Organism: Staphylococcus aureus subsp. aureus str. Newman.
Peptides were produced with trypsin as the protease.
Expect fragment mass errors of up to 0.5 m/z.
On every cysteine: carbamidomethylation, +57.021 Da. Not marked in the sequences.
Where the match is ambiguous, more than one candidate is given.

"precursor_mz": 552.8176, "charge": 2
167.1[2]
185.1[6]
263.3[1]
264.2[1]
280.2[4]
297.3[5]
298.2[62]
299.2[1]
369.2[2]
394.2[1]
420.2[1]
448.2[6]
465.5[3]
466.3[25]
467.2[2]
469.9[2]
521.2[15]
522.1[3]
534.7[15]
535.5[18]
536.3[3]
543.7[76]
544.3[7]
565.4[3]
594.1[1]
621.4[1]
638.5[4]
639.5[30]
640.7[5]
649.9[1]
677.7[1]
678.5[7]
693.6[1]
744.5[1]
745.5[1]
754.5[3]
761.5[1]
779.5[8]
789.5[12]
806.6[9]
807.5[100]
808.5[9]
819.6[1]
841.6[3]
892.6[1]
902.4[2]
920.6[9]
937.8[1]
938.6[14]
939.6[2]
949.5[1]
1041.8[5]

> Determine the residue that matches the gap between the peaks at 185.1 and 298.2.
Peak-to-peak difference 113.1; matches leucine or isoleucine (L/I), residue mass 113.1.

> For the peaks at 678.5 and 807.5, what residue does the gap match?
Taking the difference yields 129.0, in agreement with glutamate (E), residue mass 129.0.

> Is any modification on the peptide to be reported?
Yes, this peptide carries a heavy SILAC label on R1 and a heavy SILAC label on R9.

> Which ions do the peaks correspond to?
y1 +R(+10) = 185.1; y2 +I = 298.2; y5 +VLE = 639.5; y6 +D = 754.5; y7 +S = 841.6; y8 +P = 938.6; b4 = 466.3; b5 +V = 565.4; b6 +L = 678.5; b7 +E = 807.5; b8 +I = 920.6; y1-H2O = 167.1; y2-H2O = 280.2; b4-H2O = 448.2; b7-H2O = 789.5; a7 = 779.5; precursor-H2O²⁺ = 543.7; b4 M+1 = 467.2; y5 M+1 = 640.7; b7 M+1 = 808.5; y8 M+1 = 939.6

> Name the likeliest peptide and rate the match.
R(+10)PSDVLEIR(+10)
Est. probability: 99%
Close rivals: none close

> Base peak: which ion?
The peak at m/z 807.5 comes from b7, that is, the first 7 residues (RPSDVLE), charge 1+.

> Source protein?
Pyruvate kinase (pyk, Q99TG5), residues 196 to 204.

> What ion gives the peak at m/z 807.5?
The peak at m/z 807.5 comes from b7, that is, the first 7 residues (RPSDVLE), charge 1+.